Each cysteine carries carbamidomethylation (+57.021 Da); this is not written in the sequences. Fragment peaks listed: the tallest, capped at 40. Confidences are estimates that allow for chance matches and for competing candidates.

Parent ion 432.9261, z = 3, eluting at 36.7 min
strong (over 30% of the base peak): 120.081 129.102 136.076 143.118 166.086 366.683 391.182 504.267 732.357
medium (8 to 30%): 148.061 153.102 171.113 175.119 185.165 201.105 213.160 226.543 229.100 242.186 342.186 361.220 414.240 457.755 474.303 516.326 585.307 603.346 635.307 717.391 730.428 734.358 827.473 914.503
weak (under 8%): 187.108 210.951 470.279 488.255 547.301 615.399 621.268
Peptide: AVIVSPDVGGVKR
Estimated confidence: confident, 99%
PTMs: none
Chemical formula: C57H101N17O17
Monoisotopic mass: 1295.7561 Da
Error: +0.3 ppm
Taxon: Fervidobacterium pennivorans
Measured neutral mass: 1295.756 Da
Ion assignments: 175.119: y1+ | 516.326: y5+ | 615.399: y6+ | 730.428: y7+ | 827.473: y8+ | 414.240: y8++ | 914.503: y9+ | 457.755: y9++ | 171.113: b2+ | 153.102: b2-H2O+ | 143.118: a2+

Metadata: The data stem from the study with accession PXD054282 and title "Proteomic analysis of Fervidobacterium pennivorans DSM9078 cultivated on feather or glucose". In terms of species, the sample is from Fervidobacterium pennivorans DSM 9078. Experimental condition: strain: DSM 9078; genome: CP003260. Enzymatic digestion was performed using trypsin. The spectra were recorded on Orbitrap Exploris 480.